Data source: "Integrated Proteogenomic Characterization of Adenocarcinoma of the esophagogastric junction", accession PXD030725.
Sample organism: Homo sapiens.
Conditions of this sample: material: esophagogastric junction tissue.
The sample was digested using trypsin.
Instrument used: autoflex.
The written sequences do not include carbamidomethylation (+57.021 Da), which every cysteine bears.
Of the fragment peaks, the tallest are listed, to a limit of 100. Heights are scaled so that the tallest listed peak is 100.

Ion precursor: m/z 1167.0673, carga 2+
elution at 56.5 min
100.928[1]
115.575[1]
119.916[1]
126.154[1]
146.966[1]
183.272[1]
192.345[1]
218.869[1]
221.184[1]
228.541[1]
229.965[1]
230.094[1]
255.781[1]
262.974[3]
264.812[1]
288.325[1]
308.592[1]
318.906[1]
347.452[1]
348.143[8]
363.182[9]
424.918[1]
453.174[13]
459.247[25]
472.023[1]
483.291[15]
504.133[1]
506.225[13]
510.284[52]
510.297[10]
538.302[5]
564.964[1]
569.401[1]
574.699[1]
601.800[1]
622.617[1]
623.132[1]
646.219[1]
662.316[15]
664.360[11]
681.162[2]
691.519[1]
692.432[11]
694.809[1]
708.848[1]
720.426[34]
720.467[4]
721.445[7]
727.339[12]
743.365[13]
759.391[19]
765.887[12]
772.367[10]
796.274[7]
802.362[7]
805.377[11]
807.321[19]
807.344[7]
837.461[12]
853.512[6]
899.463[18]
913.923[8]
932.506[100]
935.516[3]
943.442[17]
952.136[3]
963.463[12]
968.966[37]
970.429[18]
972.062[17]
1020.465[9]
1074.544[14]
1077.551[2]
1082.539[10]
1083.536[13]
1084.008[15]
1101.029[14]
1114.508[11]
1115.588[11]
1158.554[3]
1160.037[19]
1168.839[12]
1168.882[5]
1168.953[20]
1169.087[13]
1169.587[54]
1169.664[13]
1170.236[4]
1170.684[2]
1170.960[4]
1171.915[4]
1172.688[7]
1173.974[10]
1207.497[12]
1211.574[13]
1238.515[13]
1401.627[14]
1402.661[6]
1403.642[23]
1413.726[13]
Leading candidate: APLDIPIPDPPPKDDEMETDK 0.90
Mods: none
Formula: C102H161N23O37S
Calculated mass: 2332.1144 Da
Precursor error: +2.4 ppm
Matched intensity: 23%
Bond coverage: 6 of 20
Protein: Proteasome activator complex subunit 2 (PSME2, Q9UL46)
Protein positions: 62-82
Protein's organism: Homo sapiens
Observed mass: 2332.120 Da
Residues the ladder does not order: A1-D4, P6-I7, P8-D9, P12-E18, T19-K21
Annotated peaks:
* 932.506 = b9
* 968.966 = y17++
* 720.426 = b7
* 1401.627 = y12
* 1207.497 = y10
* 692.432 = a7
* 510.297 = b5
* 363.182 = y3
* 807.344 = y14++
* 1158.554 = precursor-NH3++